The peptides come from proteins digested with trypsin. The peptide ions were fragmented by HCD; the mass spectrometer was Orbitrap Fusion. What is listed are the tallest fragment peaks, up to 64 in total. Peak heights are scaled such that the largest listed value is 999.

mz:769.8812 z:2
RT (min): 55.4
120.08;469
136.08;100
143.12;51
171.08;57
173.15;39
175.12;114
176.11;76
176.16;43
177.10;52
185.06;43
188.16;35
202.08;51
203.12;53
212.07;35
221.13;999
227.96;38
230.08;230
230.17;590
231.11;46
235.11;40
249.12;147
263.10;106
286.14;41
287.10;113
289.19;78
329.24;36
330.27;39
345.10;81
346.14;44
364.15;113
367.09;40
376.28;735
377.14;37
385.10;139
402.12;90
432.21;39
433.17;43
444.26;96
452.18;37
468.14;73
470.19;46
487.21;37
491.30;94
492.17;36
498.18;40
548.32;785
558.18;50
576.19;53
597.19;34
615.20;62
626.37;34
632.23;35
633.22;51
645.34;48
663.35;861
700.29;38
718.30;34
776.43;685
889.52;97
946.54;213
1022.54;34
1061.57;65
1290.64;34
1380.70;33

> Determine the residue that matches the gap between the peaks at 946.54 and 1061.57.
Gap: 115.03 | Match: aspartate (D) | Residue mass: 115.03

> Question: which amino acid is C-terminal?
Lysine, K.

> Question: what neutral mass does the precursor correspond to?
The expression (m/z − 1.00728) × 2 evaluates to 1537.748 Da.

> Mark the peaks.
376.28 -> y1 +K(+229.16), 491.30 -> y2 +D, 548.32 -> y3 +G, 663.35 -> y4 +D, 776.43 -> y5 +I, 889.52 -> y6 +L, 946.54 -> y7 +G, 1061.57 -> y8 +D, 1290.64 -> y10 +DN, 249.12 -> b2 +TF, 364.15 -> b3 +D, 645.34 -> y4-H2O, 231.11 -> b2-H2O, 346.14 -> b3-H2O, 576.19 -> b5-NH3, 632.23 -> b6-H2O, 633.22 -> b6-NH3, 221.13 -> a2, 202.08 -> DN-CO internal, 230.08 -> DN internal, 235.11 -> FD-CO internal, 263.10 -> FD internal, 286.14 -> DGL internal, 287.10 -> NDG internal, 345.10 -> DND internal, 377.14 -> FDN internal, 402.12 -> DNDG internal, 492.17 -> FDND internal, 120.08 -> immonium F, 230.17 -> intact tag

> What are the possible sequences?
TFDNDGLIDGDK(+229.16) - secure

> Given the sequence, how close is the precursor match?
Calculated m/z 769.8804 implies an error of +1.0 ppm.